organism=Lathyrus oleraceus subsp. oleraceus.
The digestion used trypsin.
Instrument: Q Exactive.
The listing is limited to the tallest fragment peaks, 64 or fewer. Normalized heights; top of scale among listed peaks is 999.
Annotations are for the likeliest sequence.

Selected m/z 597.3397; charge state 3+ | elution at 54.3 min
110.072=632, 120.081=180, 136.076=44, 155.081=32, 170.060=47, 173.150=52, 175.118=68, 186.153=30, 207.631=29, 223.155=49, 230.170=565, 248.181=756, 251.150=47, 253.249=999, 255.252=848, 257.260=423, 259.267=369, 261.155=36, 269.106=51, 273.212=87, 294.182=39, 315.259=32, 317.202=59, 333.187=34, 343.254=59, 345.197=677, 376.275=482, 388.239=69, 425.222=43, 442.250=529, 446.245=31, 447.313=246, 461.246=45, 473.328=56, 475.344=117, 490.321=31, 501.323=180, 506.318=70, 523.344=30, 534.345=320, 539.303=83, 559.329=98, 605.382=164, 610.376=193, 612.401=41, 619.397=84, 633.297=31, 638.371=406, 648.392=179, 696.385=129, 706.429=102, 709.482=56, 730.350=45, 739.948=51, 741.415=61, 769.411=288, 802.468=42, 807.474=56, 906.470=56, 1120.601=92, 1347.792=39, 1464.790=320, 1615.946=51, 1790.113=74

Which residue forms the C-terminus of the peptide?
Lysine, written K.

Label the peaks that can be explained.
H immonium	110.072
F immonium	120.081
intact tag	230.170
b1	317.202
y1	376.275
b2	388.239
a3	473.328
y2	475.344
b3	501.323
y3	612.401
b4	648.392
b6	802.468

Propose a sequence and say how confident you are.
(+229.16)-SALFPGFNDHVK(+229.16)
Assignment confidence: almost certain

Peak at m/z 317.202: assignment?
Ion: b1. m/z: 317.202. Corresponds to the first residue (S), charge 1+.

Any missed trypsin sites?
None were missed.

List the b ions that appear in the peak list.
b1, b2, b3, b4 and b6.

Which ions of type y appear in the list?
y1, y2 and y3.